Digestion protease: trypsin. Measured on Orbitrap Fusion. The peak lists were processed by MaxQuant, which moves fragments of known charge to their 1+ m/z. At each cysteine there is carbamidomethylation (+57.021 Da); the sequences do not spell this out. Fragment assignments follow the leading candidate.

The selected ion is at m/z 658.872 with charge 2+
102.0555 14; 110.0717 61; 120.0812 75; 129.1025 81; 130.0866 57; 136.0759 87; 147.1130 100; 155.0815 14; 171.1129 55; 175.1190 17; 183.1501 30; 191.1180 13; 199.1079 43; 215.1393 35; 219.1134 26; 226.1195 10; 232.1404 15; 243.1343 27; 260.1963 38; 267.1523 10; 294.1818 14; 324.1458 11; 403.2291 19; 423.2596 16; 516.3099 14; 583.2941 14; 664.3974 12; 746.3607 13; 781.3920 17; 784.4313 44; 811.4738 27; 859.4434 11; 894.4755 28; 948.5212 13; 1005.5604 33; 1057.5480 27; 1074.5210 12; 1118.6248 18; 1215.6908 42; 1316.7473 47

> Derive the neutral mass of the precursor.
(m/z − 1.00728) × 2 = 1315.729 Da.

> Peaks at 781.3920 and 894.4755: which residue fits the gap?
A gap of 113.0835 fits leucine or isoleucine (L/I), residue mass 113.0841.

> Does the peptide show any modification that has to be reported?
The answer is no.

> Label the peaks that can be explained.
147.1130	y1
260.1963	y2
423.2596	y3
664.3974	y5
811.4738	y6
948.5212	y7
1005.5604	y8
1118.6248	y9
1215.6908	y10
199.1079	b2
781.3920	b7
894.4755	b8
1057.5480	b9
129.1025	y1-H2O
130.0866	y1-NH3
294.1818	b3-H2O
171.1129	a2
110.0717	immonium H
120.0812	immonium F
136.0759	immonium Y

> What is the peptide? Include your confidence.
{"TPLGHFQLYLK": "almost certain, 99%"}

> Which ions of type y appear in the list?
y1, y2, y3, y5, y6, y7, y8, y9 and y10.

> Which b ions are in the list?
b2, b7, b8 and b9.